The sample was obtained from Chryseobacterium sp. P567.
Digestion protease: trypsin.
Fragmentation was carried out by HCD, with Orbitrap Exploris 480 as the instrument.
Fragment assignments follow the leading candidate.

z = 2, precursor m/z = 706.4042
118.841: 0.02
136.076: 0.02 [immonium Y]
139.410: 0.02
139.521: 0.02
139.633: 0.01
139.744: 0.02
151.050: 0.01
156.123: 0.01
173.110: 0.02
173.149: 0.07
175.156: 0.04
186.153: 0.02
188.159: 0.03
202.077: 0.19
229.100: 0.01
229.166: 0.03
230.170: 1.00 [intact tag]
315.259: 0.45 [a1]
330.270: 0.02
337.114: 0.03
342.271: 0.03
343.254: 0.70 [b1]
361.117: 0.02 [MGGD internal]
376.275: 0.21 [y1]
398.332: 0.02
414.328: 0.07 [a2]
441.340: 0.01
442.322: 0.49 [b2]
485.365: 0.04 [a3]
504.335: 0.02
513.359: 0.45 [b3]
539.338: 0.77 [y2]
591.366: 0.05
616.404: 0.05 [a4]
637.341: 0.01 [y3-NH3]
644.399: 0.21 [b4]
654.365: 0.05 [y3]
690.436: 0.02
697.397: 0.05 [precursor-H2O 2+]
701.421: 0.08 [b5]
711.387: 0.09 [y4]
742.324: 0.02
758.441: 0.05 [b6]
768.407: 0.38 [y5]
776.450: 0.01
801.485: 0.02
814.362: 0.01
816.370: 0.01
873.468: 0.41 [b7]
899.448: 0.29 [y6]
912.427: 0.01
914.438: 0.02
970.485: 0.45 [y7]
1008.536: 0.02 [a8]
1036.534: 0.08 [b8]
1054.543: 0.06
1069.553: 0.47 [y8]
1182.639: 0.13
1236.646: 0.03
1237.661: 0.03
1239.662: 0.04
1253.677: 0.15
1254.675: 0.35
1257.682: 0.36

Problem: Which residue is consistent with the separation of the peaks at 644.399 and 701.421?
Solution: The difference is 57.022, which corresponds to glycine (G), residue mass 57.021.

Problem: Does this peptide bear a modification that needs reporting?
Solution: Yes, the peptide bears a TMT 6/10/11-plex tag on the N-terminus and a TMT 6/10/11-plex tag on K9.

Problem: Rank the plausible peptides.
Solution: [+229.1629]-IVAMGGDYK[+229.1629]
Assignment confidence: 0.99
Alternative assignments: none

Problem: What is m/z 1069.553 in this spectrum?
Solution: That peak, m/z 1069.553, is y8: the last 8 residues (VAMGGDYK), charge 1+.

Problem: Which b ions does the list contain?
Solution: b1, b2, b3, b4, b5, b6, b7 and b8.

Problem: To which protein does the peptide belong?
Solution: Phosphoribosylformylglycinamidine synthase (EG352_06230, A0AAD0YUH5, Chryseobacterium indologenes), residues 716 to 724; it is shared, with other genes numbering 5.